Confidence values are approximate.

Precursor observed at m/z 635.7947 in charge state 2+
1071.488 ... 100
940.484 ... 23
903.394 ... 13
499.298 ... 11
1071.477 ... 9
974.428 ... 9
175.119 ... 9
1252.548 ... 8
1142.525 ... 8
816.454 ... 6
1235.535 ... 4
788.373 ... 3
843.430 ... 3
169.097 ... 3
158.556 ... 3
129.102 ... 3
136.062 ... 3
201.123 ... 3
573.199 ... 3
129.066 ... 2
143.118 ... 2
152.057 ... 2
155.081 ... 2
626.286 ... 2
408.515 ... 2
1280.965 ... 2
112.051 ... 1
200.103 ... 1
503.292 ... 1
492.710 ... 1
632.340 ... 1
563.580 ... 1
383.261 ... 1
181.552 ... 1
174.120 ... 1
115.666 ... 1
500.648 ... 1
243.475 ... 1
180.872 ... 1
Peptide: AGAPADC[Carbamidomethyl]EPQVR (confidence 0.99)
Precursor error: -1.8 ppm | Bonds covered: 7 of 11 | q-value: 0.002 | Source protein: Arginine--tRNA ligase (argS, Q8XCH2) | Position in protein: 18-29 | Species: Escherichia coli | Measured neutral mass: 1269.575 Da
Fragment ions: 129.066 b2 | 169.097 AP internal | 175.119 y1 | 200.103 b3 | 499.298 y4 | 573.199 PADC[Carbamidomethyl]E internal | 788.373 y6 | 903.394 y7 | 974.428 y8 | 1071.488 y9 | 1142.525 y10

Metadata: Sample from Escherichia coli. Minicells purified and lysed; anti-GFP pull-down of MS2-GFP-bound mRNA-protein complexes; on-bead trypsin digestion, C18 stage tips; nano-UPLC (Easy-nLC1000) 240-min gradient on Q Exactive Plus, HCD; MaxQuant/Perseus analysis. Experimental condition: strain: chi1488 (minicell-producing); material: minicells (cell poles); extract: anti-GFP pull-down of MS2-GFP-bound RNA, on-bead tryptic digest. Peptides were generated by digestion with trypsin. The instrument was Q Exactive Plus. The peak lists were processed by MaxQuant, which moves fragments of known charge to their 1+ m/z.